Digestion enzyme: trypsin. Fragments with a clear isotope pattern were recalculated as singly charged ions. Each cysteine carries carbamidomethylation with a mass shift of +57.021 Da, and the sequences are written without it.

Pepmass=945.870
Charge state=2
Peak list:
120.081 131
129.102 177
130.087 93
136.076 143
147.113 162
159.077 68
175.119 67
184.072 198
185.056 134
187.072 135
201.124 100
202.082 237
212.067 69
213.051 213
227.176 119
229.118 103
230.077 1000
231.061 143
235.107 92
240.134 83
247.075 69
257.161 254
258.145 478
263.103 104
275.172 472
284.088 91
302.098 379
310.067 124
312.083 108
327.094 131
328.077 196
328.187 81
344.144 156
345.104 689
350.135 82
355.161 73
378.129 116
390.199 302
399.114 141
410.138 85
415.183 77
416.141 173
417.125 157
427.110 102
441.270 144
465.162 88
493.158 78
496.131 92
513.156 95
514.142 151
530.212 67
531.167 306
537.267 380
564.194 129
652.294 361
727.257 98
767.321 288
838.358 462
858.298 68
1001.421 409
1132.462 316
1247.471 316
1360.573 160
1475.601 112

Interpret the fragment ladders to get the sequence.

For the precursor at m/z 945.870 in charge state 2+, the neutral mass is 1889.725 Da.

Series: y; read from: C-terminus; start: water plus a proton (19.018):
y1 147.113: +128.095 = K
y2 275.172: +128.059 = Q
y3 390.199: +115.027 = D
y4 537.267: +147.068 = F
y5 652.294: +115.027 = D
y6 767.321: +115.027 = D
y7 838.358: +71.037 = A
y8 1001.421: +163.063 = Y
y9 1132.462: +131.041 = M
y11 1360.573: +228.111 = a gap, perhaps D + L/I, or E + V, or M + P
y12 1475.601: +115.028 = D
Between the last y ion and the whole peptide (MH+): 415.13 = a stretch that the mass alone does not identify

The b ladder begins at 1.007 (a proton) and is read from the N-terminus:
b2 230.077: +229.070 = a gap, perhaps D + N
b3 345.104: +115.027 = D
b4 416.141: +71.037 = A
b5 531.167: +115.026 = D

Combined: {229.070}DAD{228.111}MYADDFDQK. These steps give only the mass of each gap.

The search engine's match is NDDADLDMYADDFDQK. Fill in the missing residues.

- ND: calculated 229.070, observed 229.070
- LD: calculated 228.111, observed 228.111
Its calculated mass is 1889.726 Da, and the precursor gives 1889.725.

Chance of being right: 99%
Explained peaks: 120.081 -> Imm-F | 129.102 -> y1-H2O | 130.087 -> y1-NH3 | 136.076 -> Imm-Y | 147.113 -> y1 | 159.077 -> int. DA-CO | 187.072 -> int. DA | 201.124 -> int. DL-CO | 202.082 -> a2 | 212.067 -> b2-H2O | 213.051 -> b2-NH3 | 229.118 -> int. DL | 230.077 -> b2 | 231.061 -> int. DD | 235.107 -> int. YA | 247.075 -> int. DM | 257.161 -> y2-H2O | 258.145 -> y2-NH3 | 263.103 -> int. DF | 275.172 -> y2 | 302.098 -> int. DDA | 327.094 -> b3-H2O | 328.077 -> b3-NH3 | 344.144 -> int. DLD | 345.104 -> b3 | 350.135 -> int. YAD | 378.129 -> int. DDF | 390.199 -> y3 | 399.114 -> b4-NH3 | 410.138 -> int. DMY | 415.183 -> int. DADL | 416.141 -> b4 | 417.125 -> int. DDAD | 465.162 -> int. YADD | 493.158 -> int. DDFD | 513.156 -> b5-H2O | 514.142 -> b5-NH3 | 531.167 -> b5 | 537.267 -> y4 | 652.294 -> y5 | 767.321 -> y6 | 838.358 -> y7 | 1001.421 -> y8 | 1132.462 -> y9 | 1360.573 -> y11 | 1475.601 -> y12